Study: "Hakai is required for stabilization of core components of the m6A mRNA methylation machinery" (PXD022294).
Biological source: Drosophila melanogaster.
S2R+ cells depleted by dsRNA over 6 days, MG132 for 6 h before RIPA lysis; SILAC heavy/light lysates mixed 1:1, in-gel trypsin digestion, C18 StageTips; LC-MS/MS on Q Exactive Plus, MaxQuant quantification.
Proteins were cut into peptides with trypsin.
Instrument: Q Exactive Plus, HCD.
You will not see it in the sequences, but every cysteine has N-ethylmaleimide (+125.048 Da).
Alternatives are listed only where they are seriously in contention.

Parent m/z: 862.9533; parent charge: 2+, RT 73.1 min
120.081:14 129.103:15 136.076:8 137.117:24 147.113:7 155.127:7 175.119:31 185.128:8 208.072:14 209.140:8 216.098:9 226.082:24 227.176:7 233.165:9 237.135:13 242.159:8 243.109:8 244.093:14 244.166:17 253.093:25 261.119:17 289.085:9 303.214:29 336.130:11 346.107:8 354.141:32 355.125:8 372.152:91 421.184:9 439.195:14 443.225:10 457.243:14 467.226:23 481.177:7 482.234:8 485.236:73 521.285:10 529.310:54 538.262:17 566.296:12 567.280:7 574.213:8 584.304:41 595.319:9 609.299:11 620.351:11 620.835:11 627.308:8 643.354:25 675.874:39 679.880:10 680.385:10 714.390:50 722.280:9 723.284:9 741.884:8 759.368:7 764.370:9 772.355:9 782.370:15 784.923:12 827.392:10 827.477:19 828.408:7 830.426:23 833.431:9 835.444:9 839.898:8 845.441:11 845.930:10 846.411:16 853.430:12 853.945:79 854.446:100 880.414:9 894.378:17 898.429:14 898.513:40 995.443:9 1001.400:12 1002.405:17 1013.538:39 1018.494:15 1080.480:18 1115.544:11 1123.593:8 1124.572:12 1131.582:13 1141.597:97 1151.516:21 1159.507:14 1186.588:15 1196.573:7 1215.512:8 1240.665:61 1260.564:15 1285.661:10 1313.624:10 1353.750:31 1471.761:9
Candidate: (ac)-NSQLVQDAIANPEKR (favoured)
Assigned peaks:
175.119 → y1 +R
303.214 → y2 +K
529.310 → y4 +PE
643.354 → y5 +N
714.390 → y6 +A
827.477 → y7 +I
898.513 → y8 +A
1013.538 → y9 +D
1141.597 → y10 +Q
1240.665 → y11 +V
620.835 → y11(2+)
1353.750 → y12 +L
784.923 → y14(2+) +SQ
244.093 → b2 +(ac)-NS
372.152 → b3 +Q
485.236 → b4 +L
584.304 → b5 +V
827.392 → b7 +QD
898.429 → b8 +A
1123.593 → y10-18
1124.572 → y10-17
226.082 → b2-18
354.141 → b3-18
355.125 → b3-17
467.226 → b4-18
566.296 → b5-18
567.280 → b5-17
880.414 → b8-18
216.098 → a2
457.243 → a4
853.945 → precursor-18(2+)
854.446 → precursor-17(2+)
185.128 → internal AI